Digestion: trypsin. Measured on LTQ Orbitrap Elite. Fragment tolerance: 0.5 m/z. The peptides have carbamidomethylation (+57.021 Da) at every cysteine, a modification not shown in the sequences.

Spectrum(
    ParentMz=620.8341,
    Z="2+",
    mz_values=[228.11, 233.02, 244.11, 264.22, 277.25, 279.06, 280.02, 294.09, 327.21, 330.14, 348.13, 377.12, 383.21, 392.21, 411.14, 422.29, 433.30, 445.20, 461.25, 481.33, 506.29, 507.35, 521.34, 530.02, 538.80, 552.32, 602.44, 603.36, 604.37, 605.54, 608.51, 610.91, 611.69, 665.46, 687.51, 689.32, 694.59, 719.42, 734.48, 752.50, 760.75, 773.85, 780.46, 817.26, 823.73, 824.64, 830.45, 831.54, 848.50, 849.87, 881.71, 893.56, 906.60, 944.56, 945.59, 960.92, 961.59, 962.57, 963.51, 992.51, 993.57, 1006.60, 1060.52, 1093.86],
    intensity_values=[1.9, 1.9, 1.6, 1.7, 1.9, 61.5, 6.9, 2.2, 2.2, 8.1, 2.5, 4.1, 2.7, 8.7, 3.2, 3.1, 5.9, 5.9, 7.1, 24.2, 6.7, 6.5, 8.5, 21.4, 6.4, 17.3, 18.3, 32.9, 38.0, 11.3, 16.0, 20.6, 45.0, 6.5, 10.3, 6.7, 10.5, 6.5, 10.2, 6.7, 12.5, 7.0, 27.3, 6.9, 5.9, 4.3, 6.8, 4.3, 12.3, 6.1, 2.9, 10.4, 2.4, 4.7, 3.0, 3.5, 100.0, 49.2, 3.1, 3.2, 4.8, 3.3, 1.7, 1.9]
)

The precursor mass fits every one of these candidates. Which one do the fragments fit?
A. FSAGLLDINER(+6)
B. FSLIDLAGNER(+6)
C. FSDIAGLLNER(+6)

B = FSLIDLAGNER(+6). Compare the matched b and y ions: 5 for A, 13 for B and 4 for C.

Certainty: high
Ions assigned:
ion	m/z
b3-H2O	330.14
b3	348.13
a4	433.30
b4	461.25
y4	481.33
y5	552.32
parent-H2O^2	611.69
y6	665.46
b6	689.32
y7	780.46
y8	893.56
y9	1006.60
b10	1060.52